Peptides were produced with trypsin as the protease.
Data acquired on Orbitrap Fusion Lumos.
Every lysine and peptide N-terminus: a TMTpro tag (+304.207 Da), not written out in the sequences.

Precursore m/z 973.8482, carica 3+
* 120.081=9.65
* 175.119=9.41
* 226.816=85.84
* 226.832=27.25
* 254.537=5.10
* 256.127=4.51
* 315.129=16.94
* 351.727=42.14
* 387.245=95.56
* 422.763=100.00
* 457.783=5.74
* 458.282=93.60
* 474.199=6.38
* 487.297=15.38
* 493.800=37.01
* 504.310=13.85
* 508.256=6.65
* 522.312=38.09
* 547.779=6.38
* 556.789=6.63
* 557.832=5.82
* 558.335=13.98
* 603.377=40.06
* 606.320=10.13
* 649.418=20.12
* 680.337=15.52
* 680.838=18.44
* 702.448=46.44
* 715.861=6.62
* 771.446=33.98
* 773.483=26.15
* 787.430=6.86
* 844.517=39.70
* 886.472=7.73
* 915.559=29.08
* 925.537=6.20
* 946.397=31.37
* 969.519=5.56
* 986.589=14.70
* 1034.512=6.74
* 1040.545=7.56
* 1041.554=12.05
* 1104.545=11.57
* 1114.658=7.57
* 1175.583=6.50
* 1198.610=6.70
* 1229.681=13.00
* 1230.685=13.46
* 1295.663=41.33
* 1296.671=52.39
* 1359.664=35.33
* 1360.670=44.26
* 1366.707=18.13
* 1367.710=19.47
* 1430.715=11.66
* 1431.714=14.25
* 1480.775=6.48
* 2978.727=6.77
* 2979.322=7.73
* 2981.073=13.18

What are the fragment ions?
- y1 +R, 175.119
- y4 +QAI, 487.297
- y7 +GQV, 771.446
- y8 +D, 886.472
- y10 +AM[+15.9949], 1104.545
- y11 +A, 1175.583
- y13 +PS, 1359.664
- y13^2, 680.337
- y14 +A, 1430.715
- y14^2, 715.861
- b2 +QA, 504.310
- b3 +V, 603.377
- b4 +V, 702.448
- b5 +A, 773.483
- b6 +A, 844.517
- b7 +A, 915.559
- b8 +A, 986.589
- b10 +GA, 1114.658
- b11 +D, 1229.681
- y9-H2O^2, 508.256
- y10-CH4SO, 1040.545
- y12-CH4SO, 1198.610
- y13-CH4SO, 1295.663
- y14-CH4SO, 1366.707
- internal APS, 256.127
- internal AGAD, 315.129
- internal PSAAM[+15.9949], 474.199
- imm(F), 120.081
- y13^2+i, 680.838
- b11+i, 1230.685
- y13-CH4SO+i, 1296.671
- y13+i, 1360.670
- y14-CH4SO+i, 1367.710
- y14+i, 1431.714

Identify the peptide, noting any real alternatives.
  QAVVAAAAGADFIAPSAAM[+15.9949]DGQVQAIR, very high, 99%

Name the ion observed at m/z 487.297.
The peak at m/z 487.297 belongs to y4, i.e. the last 4 residues (QAIR), charge 1+.

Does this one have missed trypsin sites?
Missed cleavages: none.

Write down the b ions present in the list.
b2, b3, b4, b5, b6, b7, b8, b10 and b11.